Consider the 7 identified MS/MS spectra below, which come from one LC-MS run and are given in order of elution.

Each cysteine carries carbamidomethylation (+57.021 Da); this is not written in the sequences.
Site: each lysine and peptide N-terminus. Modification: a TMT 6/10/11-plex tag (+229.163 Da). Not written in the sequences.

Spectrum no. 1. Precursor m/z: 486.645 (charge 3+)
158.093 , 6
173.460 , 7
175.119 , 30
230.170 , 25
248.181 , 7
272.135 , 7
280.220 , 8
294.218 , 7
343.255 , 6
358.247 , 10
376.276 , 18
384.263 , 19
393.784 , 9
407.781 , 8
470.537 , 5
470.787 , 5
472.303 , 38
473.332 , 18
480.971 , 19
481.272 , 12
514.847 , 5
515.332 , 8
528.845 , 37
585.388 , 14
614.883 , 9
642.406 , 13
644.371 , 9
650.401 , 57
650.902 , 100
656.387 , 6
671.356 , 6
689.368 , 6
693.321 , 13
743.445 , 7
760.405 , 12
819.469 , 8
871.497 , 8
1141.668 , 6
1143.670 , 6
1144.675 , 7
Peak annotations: y1 +R 175.119, y4 +ILN 515.332, y5 +E 644.371, y6 +V 743.445, y7 +Q 871.497, b1^2 +K 294.218, b2^2 +Q 358.247, b3^2 +V 407.781, b4^2 +E 472.303, b5^2 +I 528.845, b6^2 +L 585.388, b7^2 +N 642.406, y1-NH3 158.093, y2-NH3 272.135, precursor-NH3^3 480.971, whole tag 230.170
Putative peptide: KQVEILNR
Match probability: 0.99
Calculated mass: 1456.9131 Da; Matched intensity: 41%; Cleavages seen: 7 of 7; Organism: Homo sapiens

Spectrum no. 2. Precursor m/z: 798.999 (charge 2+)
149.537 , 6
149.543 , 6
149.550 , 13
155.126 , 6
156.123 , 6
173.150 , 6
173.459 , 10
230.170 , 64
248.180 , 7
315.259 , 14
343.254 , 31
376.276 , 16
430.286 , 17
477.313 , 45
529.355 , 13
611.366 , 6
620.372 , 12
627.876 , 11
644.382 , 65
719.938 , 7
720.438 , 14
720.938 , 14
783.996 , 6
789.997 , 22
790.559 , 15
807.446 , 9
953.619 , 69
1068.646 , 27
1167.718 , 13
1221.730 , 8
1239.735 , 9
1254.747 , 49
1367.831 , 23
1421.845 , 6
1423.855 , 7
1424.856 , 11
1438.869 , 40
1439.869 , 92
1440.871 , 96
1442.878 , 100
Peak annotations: y1 +K 376.276, y3 +GK 790.559, y4 +Y 953.619, y4^2 477.313, y5 +D 1068.646, y6 +V 1167.718, y7 +S 1254.747, y7^2 627.876, b1 +L 343.254, b2 +S 430.286, b3 +V 529.355, b4 +D 644.382, b5 +Y 807.446, b7 +GK 1221.730, b7^2 611.366, a1 315.259, precursor-H2O^2 789.997, whole tag 230.170
Putative peptide: LSVDYGKK
Match probability: 0.99
Calculated mass: 1595.9855 Da; Matched intensity: 50%; Cleavages seen: 6 of 7

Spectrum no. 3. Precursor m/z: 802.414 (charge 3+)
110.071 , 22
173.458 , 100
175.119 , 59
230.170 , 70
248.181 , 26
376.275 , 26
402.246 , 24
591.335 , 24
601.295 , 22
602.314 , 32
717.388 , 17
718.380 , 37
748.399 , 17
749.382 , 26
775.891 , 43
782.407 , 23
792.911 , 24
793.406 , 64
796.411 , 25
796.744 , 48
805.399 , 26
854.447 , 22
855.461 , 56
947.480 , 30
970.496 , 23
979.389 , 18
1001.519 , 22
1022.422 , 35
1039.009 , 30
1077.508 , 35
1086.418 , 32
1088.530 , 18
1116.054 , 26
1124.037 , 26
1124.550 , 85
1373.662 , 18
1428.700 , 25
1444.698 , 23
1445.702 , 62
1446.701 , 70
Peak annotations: y1 +R 175.119, y7 855.461, y8 +D 970.496, y15^2 1039.009, b3 +VFD 591.335, b8^2 718.380, b9^2 +D 775.891, b12^2 +LTE 947.480, b15^2 +LSH 1116.054, precursor-H2O^3 796.411, precursor-NH3^3 796.744, imm H 110.071, whole tag 230.170
Putative peptide: VFDENKEDDLTELSHR
Match probability: 0.90
Calculated mass: 2404.2276 Da; Matched intensity: 35%; Cleavages seen: 6 of 15; Organism: Homo sapiens
Probably mixed in: GWEFHSVELNR (2+), giving y3 402.246, b3 602.314, y6 717.388, b4 749.382, y7 854.447, y8 1001.519

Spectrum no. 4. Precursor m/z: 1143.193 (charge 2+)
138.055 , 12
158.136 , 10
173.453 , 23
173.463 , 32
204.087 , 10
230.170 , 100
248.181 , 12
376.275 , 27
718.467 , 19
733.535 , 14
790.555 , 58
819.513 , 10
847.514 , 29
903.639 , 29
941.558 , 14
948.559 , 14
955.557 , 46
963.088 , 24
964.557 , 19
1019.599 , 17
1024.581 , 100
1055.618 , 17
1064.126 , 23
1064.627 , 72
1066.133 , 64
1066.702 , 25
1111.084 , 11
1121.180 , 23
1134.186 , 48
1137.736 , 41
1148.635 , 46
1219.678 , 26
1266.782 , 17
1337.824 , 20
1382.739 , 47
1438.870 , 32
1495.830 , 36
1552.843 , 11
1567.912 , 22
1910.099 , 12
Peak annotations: y1 +K 376.275, y2 +K 733.535, y3 +G 790.555, y4 +L 903.639, y5 +Y 1066.702, y6 +A 1137.736, y7 +E 1266.782, y8 +A 1337.824, y9 +T 1438.870, y10 +E 1567.912, y11^2 +K 963.088, b2 +MK 718.467, b3 +E 847.514, b4 +T 948.559, b5 +A 1019.599, b6 +E 1148.635, b7 +A 1219.678, b8 +Y 1382.739, b9 +L 1495.830, b10 +G 1552.843, b11 +K 1910.099, b11^2 955.557, a3 819.513, precursor-H2O^2 1134.186, whole tag 230.170
Putative peptide: MKETAEAYLGKK
Match probability: 0.99
Calculated mass: 2284.3636 Da; Matched intensity: 63%; Cleavages seen: 11 of 11; Organism: Homo sapiens

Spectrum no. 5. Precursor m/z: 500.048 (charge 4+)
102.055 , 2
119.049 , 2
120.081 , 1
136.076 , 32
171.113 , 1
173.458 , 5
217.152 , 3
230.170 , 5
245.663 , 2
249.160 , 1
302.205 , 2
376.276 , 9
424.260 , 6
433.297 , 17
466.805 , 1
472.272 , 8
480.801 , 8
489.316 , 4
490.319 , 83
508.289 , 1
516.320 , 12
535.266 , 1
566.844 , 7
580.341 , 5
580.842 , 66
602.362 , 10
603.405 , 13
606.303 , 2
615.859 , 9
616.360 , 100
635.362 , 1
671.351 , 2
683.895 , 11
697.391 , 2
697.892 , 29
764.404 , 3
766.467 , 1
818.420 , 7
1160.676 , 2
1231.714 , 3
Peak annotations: y1 +K 376.276, y2 +G 433.297, y2^2 217.152, y3 +G 490.319, y3^2 245.663, y4 +L 603.405, y4^2 302.205, y5 +Y 766.467, b3^2 +MKE 424.260, b4^2 +I 480.801, b5^2 +A 516.320, b6 +E 1160.676, b6^2 580.842, b7 +A 1231.714, b7^2 616.360, b8^2 +Y 697.892, int(LG) 171.113, imm E 102.055, imm Y 136.076, whole tag 230.170
Putative peptide: MKEIAEAYLGGK
Match probability: 0.99
Calculated mass: 1996.1636 Da; Matched intensity: 82%; Cleavages seen: 9 of 11; Organism: Homo sapiens

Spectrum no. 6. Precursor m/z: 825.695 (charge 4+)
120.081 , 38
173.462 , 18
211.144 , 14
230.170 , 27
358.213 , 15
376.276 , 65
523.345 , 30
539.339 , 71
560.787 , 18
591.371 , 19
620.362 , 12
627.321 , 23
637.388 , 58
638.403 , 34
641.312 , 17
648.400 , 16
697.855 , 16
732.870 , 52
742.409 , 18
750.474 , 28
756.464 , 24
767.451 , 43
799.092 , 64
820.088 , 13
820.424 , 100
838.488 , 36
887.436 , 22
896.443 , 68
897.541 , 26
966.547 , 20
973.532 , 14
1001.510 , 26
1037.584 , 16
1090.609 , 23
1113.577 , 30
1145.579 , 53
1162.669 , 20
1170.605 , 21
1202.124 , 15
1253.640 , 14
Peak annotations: y1 +K 376.276, y2 +F 523.345, y3 +N 637.388, y4 +L 750.474, y5 +F 897.541, y17^2 1090.609, b3 +TFI 591.371, b8 973.532, b20^2 1145.579, b21^2 +I 1202.124, y3-NH3 620.362, imm F 120.081, whole tag 230.170
Putative peptide: TFIGPGGNM(+15.99)PGYLRPETAQGIFLNFK
Match probability: 0.90
Calculated mass: 3298.7578 Da; Matched intensity: 33%; Cleavages seen: 9 of 25; Organism: Homo sapiens

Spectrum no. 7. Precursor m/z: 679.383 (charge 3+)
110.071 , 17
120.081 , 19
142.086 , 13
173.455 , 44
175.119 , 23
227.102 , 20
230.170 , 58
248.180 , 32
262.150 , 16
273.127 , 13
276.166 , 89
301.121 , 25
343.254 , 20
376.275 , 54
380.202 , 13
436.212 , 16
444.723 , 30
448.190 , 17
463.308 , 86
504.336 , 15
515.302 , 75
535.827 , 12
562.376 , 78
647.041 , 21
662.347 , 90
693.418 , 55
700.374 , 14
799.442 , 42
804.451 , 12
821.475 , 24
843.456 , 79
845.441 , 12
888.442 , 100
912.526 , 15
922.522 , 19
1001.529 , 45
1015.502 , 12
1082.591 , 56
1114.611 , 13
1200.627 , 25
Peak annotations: y1 +K 376.275, y2 +S 463.308, y3 +V 562.376, y4 +M 693.418, y5 +Q 821.475, y6 +T 922.522, b5 662.347, b7 +PE 888.442, b8 +L 1001.529, b9 +L 1114.611, y5-NH3 804.451, int(PE) 227.102, imm F 120.081, whole tag 230.170
Putative peptide: FGGGNPELLTQMVSK
Match probability: 0.90
Calculated mass: 2035.1178 Da; Matched intensity: 47%; Cleavages seen: 9 of 14; Organism: Homo sapiens

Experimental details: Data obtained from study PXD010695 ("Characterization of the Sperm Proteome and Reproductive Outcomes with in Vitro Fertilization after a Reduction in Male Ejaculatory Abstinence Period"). Species sampled: Homo sapiens. The study asks why semen from a short ejaculatory abstinence gives better sperm quality and IVF outcomes. Normal men gave a semen sample after 3–7 days of abstinence and a second one after 1–3 hours, and sperm proteomes and protein lysine modifications were compared between the two abstinence periods. Sample conditions: material: sperm from semen; clinical group: normal. Enzyme: trypsin. Fragmentation was carried out by HCD, with Orbitrap Fusion as the instrument.